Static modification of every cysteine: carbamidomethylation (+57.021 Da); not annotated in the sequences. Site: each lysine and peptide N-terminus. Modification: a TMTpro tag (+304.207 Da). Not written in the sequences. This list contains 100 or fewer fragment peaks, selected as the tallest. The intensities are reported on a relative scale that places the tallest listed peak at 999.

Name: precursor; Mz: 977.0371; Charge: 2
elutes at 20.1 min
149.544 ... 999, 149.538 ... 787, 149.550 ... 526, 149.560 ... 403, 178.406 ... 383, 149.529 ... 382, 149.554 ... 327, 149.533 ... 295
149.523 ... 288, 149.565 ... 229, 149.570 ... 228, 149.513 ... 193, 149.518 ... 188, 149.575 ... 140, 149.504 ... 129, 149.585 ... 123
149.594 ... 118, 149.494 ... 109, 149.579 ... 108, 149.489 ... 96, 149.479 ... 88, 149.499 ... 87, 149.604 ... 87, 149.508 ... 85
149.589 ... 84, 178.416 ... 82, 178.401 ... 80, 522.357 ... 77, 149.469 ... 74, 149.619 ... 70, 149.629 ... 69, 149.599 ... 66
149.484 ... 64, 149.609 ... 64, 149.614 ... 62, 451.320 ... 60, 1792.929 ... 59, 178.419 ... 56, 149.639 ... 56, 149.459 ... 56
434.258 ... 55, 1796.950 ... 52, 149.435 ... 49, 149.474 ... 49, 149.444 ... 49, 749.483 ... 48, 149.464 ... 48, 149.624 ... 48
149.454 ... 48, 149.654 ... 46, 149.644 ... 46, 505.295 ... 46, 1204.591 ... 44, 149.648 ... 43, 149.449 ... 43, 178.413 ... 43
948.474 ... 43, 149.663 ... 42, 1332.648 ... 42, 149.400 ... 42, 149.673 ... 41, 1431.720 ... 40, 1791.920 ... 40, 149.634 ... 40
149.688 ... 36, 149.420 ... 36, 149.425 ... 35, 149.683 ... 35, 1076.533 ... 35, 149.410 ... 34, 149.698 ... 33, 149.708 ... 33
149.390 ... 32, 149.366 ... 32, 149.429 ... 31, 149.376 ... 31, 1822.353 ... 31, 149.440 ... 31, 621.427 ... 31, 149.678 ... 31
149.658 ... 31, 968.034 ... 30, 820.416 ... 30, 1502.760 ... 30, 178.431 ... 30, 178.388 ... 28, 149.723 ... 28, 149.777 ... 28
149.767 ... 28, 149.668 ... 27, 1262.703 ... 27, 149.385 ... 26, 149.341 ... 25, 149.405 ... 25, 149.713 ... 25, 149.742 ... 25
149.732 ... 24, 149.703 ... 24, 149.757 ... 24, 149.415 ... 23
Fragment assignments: 451.320 is y1 +K, 522.357 is y2 +A, 621.427 is y3 +V, 749.483 is y5 +GA, 1262.703 is y9, 434.258 is b1 +E, 505.295 is b2 +A, 820.416 is b4 +WE, 948.474 is b5 +Q, 1076.533 is b6 +Q, 1204.591 is b7 +Q, 1332.648 is b9 +GA, 1431.720 is b10 +V, 1502.760 is b11 +A, 968.034 is prec-18^2+
Best hit: EAWEQQQGAVAK
Confidence in the match: probable
Calculated mass: 1952.0613 Da; Precursor mass error: -0.8 ppm; Bond coverage: 10 of 11; Organism: Homo sapiens

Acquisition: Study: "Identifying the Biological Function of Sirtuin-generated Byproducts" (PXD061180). The sample was obtained from Homo sapiens. Sample details: strain: HCT116; material: cell lysate; extract: soluble fraction after 48-58 °C heat gradient; multiplexed treatments: water control, O-acetyl-ADP-ribose, ADP-ribose, nicotinamide, NAD, AMP (1 mM each). Proteins were cut into peptides with trypsin. Acquisition details: instrument Orbitrap Fusion Lumos, fragmentation HCD.